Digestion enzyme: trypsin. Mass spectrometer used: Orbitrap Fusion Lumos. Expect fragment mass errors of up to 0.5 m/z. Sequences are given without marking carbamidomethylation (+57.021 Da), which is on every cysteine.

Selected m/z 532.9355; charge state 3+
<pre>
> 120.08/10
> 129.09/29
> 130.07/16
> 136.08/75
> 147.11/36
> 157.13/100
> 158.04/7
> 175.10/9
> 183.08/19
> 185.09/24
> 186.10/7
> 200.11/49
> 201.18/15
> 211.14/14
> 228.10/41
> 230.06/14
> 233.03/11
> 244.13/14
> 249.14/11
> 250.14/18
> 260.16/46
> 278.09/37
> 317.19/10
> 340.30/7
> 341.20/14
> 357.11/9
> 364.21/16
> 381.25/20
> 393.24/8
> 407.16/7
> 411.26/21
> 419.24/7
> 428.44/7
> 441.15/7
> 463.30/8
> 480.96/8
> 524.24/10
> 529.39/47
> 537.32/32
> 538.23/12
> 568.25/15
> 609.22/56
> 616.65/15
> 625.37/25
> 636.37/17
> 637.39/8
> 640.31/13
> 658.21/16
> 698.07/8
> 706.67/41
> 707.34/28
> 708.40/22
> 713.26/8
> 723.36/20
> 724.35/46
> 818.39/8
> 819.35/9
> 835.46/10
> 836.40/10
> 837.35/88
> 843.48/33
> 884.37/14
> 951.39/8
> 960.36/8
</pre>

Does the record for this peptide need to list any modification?
None to report.

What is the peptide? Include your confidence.
* ALYNYEGKEPGDLK, 99%

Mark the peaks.
a2 157.13
imm Y 136.08
y5 529.39
y2 260.16
y12++ 706.67
y1 147.11
y8 843.48
y1-H2O 129.09
b5 or y11++ 625.37
b2 185.09
y6 658.21
y10++ 568.25
y6-H2O 640.31

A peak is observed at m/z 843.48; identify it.
m/z 843.48: y8, the last 8 residues (GKEPGDLK), charge 1+.

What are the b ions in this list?
b2.

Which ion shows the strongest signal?
m/z 157.13 represents a2, namely the first 2 residues (AL), charge 1+, minus CO.